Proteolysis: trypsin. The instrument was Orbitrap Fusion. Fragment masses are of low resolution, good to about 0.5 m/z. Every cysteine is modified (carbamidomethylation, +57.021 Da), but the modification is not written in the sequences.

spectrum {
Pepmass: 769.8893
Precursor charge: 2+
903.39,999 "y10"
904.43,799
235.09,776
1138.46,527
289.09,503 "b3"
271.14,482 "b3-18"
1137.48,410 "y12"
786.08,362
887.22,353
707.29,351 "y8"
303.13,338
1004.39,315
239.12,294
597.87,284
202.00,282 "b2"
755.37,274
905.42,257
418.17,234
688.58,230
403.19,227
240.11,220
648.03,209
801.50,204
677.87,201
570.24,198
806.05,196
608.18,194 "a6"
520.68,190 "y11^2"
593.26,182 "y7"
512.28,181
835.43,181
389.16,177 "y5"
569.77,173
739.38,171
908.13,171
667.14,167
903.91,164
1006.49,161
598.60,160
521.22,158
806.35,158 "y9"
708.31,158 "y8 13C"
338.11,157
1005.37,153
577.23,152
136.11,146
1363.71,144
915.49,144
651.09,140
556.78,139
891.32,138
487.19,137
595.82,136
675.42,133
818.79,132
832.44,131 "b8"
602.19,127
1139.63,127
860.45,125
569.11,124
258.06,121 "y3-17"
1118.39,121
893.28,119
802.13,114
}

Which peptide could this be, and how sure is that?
{"SNSIPHPVNGFGGGAK": "very high, 99%"}

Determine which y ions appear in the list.
y5, y7, y8, y9, y10, y11 and y12.

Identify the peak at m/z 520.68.
The signal at m/z 520.68 is annotated y11^2: the last 11 residues (HPVNGFGGGAK), charge 2+.

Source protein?
Small ribosomal subunit protein uS5 (rpsE, Q110C3), residues 89 to 104.

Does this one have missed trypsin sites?
The peptide contains none.